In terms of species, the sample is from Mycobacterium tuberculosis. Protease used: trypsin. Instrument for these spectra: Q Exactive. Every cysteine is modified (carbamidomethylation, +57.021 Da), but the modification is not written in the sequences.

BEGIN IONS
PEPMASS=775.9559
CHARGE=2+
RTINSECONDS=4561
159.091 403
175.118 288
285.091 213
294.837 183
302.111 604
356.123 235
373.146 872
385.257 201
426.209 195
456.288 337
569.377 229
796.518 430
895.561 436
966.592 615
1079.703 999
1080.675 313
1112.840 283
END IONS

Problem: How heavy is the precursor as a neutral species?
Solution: 1549.897 Da. Working: subtract the proton mass 1.00728 from the m/z, then multiply by 2.

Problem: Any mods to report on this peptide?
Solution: Negative.

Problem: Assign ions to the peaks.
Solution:
175.118: y1+
385.257: y3+
456.288: y4+
569.377: y5+
796.518: y7+
895.561: y8+
966.592: y9+
1079.703: y10+
302.111: b2+
373.146: b3+
159.091: immonium W

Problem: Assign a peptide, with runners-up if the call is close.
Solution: WDAVLAVNLLAPLR
Conf.: 0.99
Next best: none in contention

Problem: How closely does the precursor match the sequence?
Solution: The expected m/z is 775.9563, making the error -0.5 ppm.

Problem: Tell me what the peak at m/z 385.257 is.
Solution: The signal at m/z 385.257 is annotated y3+: the last 3 residues (PLR), charge 1+.

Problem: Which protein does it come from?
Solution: 3-oxoacyl-[acyl-carrier-protein] reductase [NADH] (fabG4, I6Y778), residues 312 to 325.

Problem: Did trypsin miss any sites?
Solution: None were missed.